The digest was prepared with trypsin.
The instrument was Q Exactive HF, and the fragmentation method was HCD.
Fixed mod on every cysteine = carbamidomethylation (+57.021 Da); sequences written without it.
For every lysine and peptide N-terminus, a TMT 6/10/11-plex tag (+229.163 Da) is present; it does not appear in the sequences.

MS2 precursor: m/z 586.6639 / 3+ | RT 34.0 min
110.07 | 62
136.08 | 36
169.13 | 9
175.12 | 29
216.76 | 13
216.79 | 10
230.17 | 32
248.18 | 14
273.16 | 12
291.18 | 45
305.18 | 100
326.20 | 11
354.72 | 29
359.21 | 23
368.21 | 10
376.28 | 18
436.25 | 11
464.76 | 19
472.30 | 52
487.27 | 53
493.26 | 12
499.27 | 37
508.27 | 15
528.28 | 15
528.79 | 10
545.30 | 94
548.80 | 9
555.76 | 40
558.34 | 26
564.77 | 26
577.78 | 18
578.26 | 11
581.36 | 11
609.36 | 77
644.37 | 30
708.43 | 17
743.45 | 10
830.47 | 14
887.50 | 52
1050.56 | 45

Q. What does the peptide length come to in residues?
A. 14 residues in total.

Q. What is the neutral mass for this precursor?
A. First m/z − 1.00728, then × 3: 1756.970 Da.

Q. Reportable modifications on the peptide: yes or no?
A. No, none.

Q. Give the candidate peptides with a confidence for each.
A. ELHVYGSVVPVSSR, 99%

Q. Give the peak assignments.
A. b(3)++ 305.18, y(5)+ 545.30, b(3)+ 609.36, imm H 110.07, y(9)+ 887.50, b(2)+ 472.30, y(10)+ 1050.56, b(7)-H2O++ 499.27, imm Y 136.08, tag ion 230.17, y(6)+ 644.37, b(4)++ 354.72, y(1)+ 175.12, b(1)+ 359.21, b(6)++ 464.76, b(4)+ 708.43, b(7)++ 508.27, y(5)-NH3+ 528.28, y(8)+ 830.47, y(5)++ 273.16, a(3)+ 581.36, b(5)++ 436.25, y(7)+ 743.45, b(8)-H2O++ 548.80